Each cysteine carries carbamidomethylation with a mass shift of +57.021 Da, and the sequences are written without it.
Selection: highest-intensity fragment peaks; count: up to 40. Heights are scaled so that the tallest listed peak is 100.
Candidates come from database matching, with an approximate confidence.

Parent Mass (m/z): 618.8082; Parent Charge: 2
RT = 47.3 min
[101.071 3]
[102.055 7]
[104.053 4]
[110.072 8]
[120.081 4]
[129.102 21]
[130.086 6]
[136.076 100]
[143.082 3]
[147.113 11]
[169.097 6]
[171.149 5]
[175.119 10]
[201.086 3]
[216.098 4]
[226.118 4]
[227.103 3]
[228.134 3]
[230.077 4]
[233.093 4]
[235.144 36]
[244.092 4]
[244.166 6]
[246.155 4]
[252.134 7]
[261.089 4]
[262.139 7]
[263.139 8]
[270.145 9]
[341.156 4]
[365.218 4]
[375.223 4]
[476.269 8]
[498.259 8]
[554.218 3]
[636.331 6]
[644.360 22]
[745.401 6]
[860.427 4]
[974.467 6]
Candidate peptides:
  VYNDTPATIDK [75%]
  VYNDTPATLDK [25%]
The sequence fits with Ile and with Leu.
Explained peaks (top candidate): 129.102 is y1-H2O | 130.086 is y1-NH3 | 136.076 is immonium Y | 147.113 is y1 | 169.097 is internal PA | 230.077 is internal ND | 235.144 is a2 | 252.134 is internal TPA-H2O | 262.139 is y2 | 263.139 is b2 | 270.145 is internal TPA | 375.223 is y3 | 476.269 is y4 | 644.360 is y6 | 745.401 is y7 | 860.427 is y8 | 974.467 is y9

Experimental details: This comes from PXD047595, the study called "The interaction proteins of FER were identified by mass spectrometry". Sample origin: Arabidopsis thaliana. Recorded for this sample: genotype: FER-GFP transgenic; treatment: FER-GFP pull-down. Protease: trypsin. Setup: Q Exactive Plus, HCD.